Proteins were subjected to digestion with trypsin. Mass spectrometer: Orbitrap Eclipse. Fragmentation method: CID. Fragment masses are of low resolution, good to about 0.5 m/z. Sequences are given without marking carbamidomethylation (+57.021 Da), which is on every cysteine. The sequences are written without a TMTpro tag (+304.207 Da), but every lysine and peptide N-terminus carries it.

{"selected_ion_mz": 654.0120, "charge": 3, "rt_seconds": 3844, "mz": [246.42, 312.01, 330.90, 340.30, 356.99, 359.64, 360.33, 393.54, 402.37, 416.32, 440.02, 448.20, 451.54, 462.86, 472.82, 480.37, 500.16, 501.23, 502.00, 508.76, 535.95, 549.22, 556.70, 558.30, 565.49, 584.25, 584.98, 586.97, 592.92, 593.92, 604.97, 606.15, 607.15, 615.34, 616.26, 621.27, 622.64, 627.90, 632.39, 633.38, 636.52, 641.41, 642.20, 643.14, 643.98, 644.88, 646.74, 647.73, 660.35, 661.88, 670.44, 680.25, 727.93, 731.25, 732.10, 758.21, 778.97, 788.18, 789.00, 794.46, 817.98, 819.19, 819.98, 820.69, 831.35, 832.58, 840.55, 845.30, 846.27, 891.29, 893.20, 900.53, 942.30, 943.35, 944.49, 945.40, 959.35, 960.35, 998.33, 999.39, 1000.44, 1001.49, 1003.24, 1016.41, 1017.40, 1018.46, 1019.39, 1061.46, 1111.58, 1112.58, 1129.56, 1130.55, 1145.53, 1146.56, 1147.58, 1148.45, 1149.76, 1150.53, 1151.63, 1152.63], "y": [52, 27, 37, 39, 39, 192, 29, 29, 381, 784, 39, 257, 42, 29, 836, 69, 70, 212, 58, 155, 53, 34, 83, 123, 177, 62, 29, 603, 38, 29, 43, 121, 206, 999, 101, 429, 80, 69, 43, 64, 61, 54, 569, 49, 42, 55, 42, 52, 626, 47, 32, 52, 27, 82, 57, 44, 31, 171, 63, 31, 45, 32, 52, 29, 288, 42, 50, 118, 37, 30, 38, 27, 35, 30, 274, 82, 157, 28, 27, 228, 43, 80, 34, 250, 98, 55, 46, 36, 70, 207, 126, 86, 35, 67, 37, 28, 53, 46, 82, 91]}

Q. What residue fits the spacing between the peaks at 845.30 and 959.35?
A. The gap equals 114.05 and corresponds to asparagine (N), which has a residue mass of 114.04.

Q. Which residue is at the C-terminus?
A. That is arginine (R).

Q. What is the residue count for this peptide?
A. Number of residues: 17.

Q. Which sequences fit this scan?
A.
1) MANPIIGNGGAPDTTAR	99%

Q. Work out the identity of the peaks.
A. 615.34 is b10 2+, 472.82 is b6 2+, 416.32 is b5 2+, 660.35 is y6, 586.97 is b9 2+, 621.27 is b3, 831.35 is b5, 944.49 is b6, 448.20 is y4, 1016.41 is y11, 999.39 is y11-NH3, 501.23 is b7 2+, 359.64 is b4 2+, 565.49 is y12 2+, 959.35 is y10, 508.76 is y11 2+, 1129.56 is y12, 558.30 is b8 2+, 845.30 is y9, 1017.40 is y11 iso1, 1130.55 is y12 iso1, 556.70 is y12-NH3 2+ or y12-H2O 2+, 731.25 is y7, 945.40 is b6 iso1, 1001.49 is b7, 1000.44 is y11-NH3 iso1, 846.27 is y9 iso1, 960.35 is y10 iso1

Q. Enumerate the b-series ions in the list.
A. b3, b4, b5, b6, b7, b8, b9 and b10.

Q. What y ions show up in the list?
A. y4, y6, y7, y9, y10, y11 and y12.